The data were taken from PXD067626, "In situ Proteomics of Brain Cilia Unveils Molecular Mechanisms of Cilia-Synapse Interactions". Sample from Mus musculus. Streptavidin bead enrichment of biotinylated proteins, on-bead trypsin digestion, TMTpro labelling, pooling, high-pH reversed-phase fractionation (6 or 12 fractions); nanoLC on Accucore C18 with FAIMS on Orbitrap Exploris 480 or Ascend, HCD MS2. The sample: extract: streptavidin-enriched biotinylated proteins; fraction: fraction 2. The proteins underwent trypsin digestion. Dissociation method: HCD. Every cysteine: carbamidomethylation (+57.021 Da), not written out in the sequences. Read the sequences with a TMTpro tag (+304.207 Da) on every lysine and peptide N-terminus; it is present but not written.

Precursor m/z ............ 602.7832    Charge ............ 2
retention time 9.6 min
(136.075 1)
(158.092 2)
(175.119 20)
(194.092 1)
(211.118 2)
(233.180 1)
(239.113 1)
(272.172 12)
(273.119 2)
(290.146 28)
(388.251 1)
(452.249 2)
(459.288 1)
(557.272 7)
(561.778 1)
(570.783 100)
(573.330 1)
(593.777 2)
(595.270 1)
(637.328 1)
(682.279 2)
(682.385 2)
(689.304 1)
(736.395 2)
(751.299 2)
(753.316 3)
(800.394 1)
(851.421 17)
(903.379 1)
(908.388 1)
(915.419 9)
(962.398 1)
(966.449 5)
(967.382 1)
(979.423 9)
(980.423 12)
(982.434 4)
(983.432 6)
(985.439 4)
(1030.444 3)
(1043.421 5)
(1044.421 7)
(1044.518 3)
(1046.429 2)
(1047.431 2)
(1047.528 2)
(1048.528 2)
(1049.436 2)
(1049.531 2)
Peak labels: 570.783 precursor-CH4SO++; 290.146 y2+; 175.119 y1+; 851.421 b6-CH4SO+; 915.419 b6+; 966.449 b7-CH4SO+; 753.316 y7+; 1030.444 b7+; 158.092 y1-NH3+; 593.777 precursor-H2O++; 452.249 b1+; 682.279 y6+; 273.119 y2-NH3+; 736.395 b5-CH4SO+; 136.075 immonium Y; 800.394 b5+; 459.288 b2-CH4SO+; 637.328 b4+; 573.330 b4-CH4SO+
Best match: M(+15.99)AGGYDDR (very high, 99%)
Modifications: oxidation on M1 | Cleavages seen: 6 of 7 | Species: Mus musculus | Neutral mass: 1203.552 Da | Termini: one end was not made by the enzyme